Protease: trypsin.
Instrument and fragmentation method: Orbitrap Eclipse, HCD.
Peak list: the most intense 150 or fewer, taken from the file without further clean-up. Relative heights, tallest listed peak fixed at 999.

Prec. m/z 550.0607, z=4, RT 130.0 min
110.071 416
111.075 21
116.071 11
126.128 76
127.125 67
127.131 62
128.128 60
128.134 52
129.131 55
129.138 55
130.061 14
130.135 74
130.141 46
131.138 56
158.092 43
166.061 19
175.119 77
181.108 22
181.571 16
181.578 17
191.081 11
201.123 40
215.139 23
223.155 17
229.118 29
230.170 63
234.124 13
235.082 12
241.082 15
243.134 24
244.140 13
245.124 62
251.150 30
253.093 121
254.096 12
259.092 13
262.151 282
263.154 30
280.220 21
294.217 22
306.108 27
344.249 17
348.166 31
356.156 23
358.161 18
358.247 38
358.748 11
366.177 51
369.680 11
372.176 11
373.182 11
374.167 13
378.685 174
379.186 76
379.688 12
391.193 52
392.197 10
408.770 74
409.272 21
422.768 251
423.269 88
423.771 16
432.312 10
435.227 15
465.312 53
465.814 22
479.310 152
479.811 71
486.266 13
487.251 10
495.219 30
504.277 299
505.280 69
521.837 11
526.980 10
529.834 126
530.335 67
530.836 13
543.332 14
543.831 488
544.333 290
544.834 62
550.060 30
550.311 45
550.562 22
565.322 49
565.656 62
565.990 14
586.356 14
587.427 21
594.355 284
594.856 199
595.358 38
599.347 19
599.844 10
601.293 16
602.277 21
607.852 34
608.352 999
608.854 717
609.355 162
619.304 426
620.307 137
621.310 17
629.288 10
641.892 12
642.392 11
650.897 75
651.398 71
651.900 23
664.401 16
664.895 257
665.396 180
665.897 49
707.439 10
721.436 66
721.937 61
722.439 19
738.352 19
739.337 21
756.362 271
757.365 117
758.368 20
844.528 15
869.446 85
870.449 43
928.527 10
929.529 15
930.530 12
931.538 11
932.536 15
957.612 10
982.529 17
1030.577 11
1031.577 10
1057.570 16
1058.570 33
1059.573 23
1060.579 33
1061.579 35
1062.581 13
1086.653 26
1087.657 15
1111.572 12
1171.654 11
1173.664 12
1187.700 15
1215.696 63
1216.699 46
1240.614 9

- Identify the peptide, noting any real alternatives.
  (+229.16)-K(+229.16)QELEEILHDLESR - confident

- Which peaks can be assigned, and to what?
  y1+ at 175.119; y2+ at 262.151; y3+ at 391.193; y4+ at 504.277; y5+ at 619.304; y6+ at 756.362; y6++ at 378.685; y7+ at 869.446; y7++ at 435.227; y8+ at 982.529; y9+ at 1111.572; y10+ at 1240.614; b1+ at 587.427; b1++ at 294.217; b2++ at 358.247; b3+ at 844.528; b3++ at 422.768; b4+ at 957.612; b4++ at 479.310; b5+ at 1086.653; b5++ at 543.831; b6+ at 1215.696; b6++ at 608.352; b7++ at 664.895; b8++ at 721.436; b9+++ at 526.980; b10+++ at 565.322; y1-NH3+ at 158.092; y2-H2O+ at 244.140; y2-NH3+ at 245.124; y3-H2O+ at 373.182; y3-NH3+ at 374.167; y4-H2O+ at 486.266; y4-NH3+ at 487.251; y5-H2O+ at 601.293; y5-NH3+ at 602.277; y6-H2O+ at 738.352; y6-NH3+ at 739.337; y6-H2O++ at 369.680; b6-H2O++ at 599.347; a6+ at 1187.700; precursor++++ at 550.060; int. DL-CO at 201.123; int. EL-CO at 215.139; int. LH-CO at 223.155; int. DL at 229.118; int. EE-H2O at 241.082; int. EL at 243.134; int. LH at 251.150; int. HD at 253.093; int. EE at 259.092; int. DLE at 358.161; int. LHD at 366.177; int. ELE at 372.176; int. HDLE at 495.219; immonium H at 110.071; tag ion at 230.170; tag reporter at 126.128; tag reporter at 127.125; tag reporter at 127.131; tag reporter at 128.128; tag reporter at 128.134; tag reporter at 129.131; tag reporter at 129.138; tag reporter at 130.135; tag reporter at 130.141; tag reporter at 131.138; immonium H isotope at 111.075; int. HD isotope at 254.096; y2+ isotope at 263.154; b2++ isotope at 358.748; y6++ isotope at 379.186; y6++ 2nd isotope at 379.688; y3+ isotope at 392.197; b3++ isotope at 423.269; b3++ 2nd isotope at 423.771; b4++ isotope at 479.811; y4+ isotope at 505.280; b5++ isotope at 544.333; b5++ 2nd isotope at 544.834; precursor++++ isotope at 550.311; precursor++++ 2nd isotope at 550.562; b10+++ isotope at 565.656; b10+++ 2nd isotope at 565.990; b6-H2O++ isotope at 599.844; b6++ isotope at 608.854; b6++ 2nd isotope at 609.355; y5+ isotope at 620.307; y5+ 2nd isotope at 621.310; b7++ isotope at 665.396; b7++ 2nd isotope at 665.897; b8++ isotope at 721.937; b8++ 2nd isotope at 722.439; y6+ isotope at 757.365; y6+ 2nd isotope at 758.368; y7+ isotope at 870.449; b5+ isotope at 1087.657; b6+ isotope at 1216.699